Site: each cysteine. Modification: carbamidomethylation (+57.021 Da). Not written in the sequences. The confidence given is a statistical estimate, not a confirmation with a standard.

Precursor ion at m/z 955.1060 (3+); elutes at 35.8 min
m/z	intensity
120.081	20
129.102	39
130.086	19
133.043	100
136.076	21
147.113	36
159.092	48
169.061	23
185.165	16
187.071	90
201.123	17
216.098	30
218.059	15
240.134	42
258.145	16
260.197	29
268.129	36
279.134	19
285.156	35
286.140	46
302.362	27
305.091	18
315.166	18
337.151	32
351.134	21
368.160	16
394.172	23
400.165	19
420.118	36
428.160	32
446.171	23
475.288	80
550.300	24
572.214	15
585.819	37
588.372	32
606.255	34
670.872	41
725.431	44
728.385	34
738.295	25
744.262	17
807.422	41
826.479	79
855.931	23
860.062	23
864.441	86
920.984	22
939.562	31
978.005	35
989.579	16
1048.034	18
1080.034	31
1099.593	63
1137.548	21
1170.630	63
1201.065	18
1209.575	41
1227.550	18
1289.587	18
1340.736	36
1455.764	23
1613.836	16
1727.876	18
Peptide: EGVCGSDGM(+15.99)NINGTN(+0.98)GLACITHISQLK
ID confidence: toss-up
Other contenders: EGVCGSDGM(+15.99)NINGTN(+0.98)GLACITHLSQLK (toss-up)
The sequence fits with Ile and with Leu.
Interpreted peaks, taking the likeliest candidate:
129.102  y1-H2O
130.086  y1-NH3
133.043  immonium C(cam)
147.113  y1
169.061  b2-H2O
187.071  b2
201.123  int. IS
216.098  int. SQ
218.059  int. CG
258.145  a3
260.197  y2
268.129  b3-H2O
285.156  int. ING
286.140  b3
305.091  int. CGS
420.118  int. CGSD
428.160  b4-H2O
446.171  b4
475.288  y4
550.300  y9(2+)
572.214  b6-H2O
585.819  y10(2+)
588.372  y5
670.872  y12(2+)
725.431  y6
728.385  y13(2+)
744.262  b8-H2O
807.422  y15(2+)
826.479  y7
855.931  y16-NH3(2+)
860.062  y24(3+)
864.441  y16(2+)
920.984  y17(2+)
939.562  y8
978.005  y18(2+)
1048.034  y20-CH4SO(2+)
1080.034  y20(2+)
1099.593  y9
1137.548  y21(2+)
1170.630  y10
1201.065  y23-NH3(2+)
1209.575  y23(2+)
1289.587  y24(2+)
1340.736  y12
1455.764  y13
1613.836  y15
1727.876  y16

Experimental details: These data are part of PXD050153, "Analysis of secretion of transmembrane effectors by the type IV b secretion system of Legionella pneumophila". Organism of origin: Legionella pneumophila. Proteins were digested with trypsin. Which instrument and fragmentation? Q Exactive and HCD.